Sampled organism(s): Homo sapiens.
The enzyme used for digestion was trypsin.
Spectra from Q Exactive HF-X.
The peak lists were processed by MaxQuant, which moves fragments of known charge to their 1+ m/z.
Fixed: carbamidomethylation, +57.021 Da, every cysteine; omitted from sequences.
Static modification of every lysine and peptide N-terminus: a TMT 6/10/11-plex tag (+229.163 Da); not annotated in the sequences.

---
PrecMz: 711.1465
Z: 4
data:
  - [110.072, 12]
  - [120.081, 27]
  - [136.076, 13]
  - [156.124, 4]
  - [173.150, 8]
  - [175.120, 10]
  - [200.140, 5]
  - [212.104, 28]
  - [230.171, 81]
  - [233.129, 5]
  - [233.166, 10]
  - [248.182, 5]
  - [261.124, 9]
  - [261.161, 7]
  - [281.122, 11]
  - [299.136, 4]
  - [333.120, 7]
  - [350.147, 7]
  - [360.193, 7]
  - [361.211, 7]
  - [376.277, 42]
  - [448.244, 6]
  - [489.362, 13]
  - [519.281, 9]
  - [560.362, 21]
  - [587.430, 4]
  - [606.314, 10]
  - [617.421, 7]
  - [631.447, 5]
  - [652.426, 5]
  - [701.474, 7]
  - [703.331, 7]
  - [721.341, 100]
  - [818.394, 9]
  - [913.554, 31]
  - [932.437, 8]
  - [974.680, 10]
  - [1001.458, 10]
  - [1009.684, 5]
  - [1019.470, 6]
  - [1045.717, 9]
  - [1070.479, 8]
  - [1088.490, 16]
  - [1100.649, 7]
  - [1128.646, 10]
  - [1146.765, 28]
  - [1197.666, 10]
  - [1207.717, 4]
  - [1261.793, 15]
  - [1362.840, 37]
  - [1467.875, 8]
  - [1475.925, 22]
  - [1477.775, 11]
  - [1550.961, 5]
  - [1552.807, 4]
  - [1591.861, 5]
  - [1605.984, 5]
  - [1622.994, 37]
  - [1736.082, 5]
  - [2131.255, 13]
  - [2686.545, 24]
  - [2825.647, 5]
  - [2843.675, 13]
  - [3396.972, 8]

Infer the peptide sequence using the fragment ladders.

Taking the precursor at m/z 711.1465 with its charge of 4+, we get a neutral mass of 2840.557 Da.

The y ladder begins at 19.018 (water plus a proton) and is read from the C-terminus:
y1 376.277: +357.259 = K(+229.16)
y2 489.362: +113.085 = L/I
y3 617.421: +128.059 = Q
y4 974.680: +357.259 = K(+229.16)
y5 1045.717: +71.037 = A
y6 1146.765: +101.048 = T
y7 1261.793: +115.028 = D
y8 1362.840: +101.047 = T
y9 1475.925: +113.085 = L/I
y10 1622.994: +147.069 = F
y11 1736.082: +113.088 = L/I
From the end of the y ladder to the whole peptide (MH+): 1105.48 = a gap, left open

b series, read from the N-terminus, starting from a proton (1.007):
b1 361.211: +360.204 = M with the terminal +229.16
b2 448.244: +87.033 = S
b3 519.281: +71.037 = A
b4 606.314: +87.033 = S
b5 721.341: +115.027 = D
b6 818.394: +97.053 = P
b7 932.437: +114.043 = N
b8 1019.470: +87.033 = S

From b 1019.470, y 1736.082 and the neutral mass: 87.02 = S

Match = MSASDPNSSIFLTDTAKQIK, mass (calc.) = 2840.556 Da. These steps cannot tell L from I.

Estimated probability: 0.99
Peak assignments: 120.08 = immonium F; 212.10 = int(PN); 230.17 = cleaved tag; 233.17 = int(IF-CO); 261.16 = int(IF); 299.14 = int(PNS); 361.21 = b1; 376.28 = y1; 448.24 = b2; 489.36 = y2; 519.28 = b3; 606.31 = b4; 617.42 = y3; 703.33 = b5-H2O; 721.34 = b5; 818.39 = b6; 932.44 = b7; 974.68 = y4; 1001.46 = b8-H2O; 1019.47 = b8; 1045.72 = y5; 1088.49 = b9-H2O; 1146.77 = y6; 1197.67 = y18^2+; 1261.79 = y7; 1362.84 = y8; 1475.93 = y9; 1622.99 = y10; 1736.08 = y11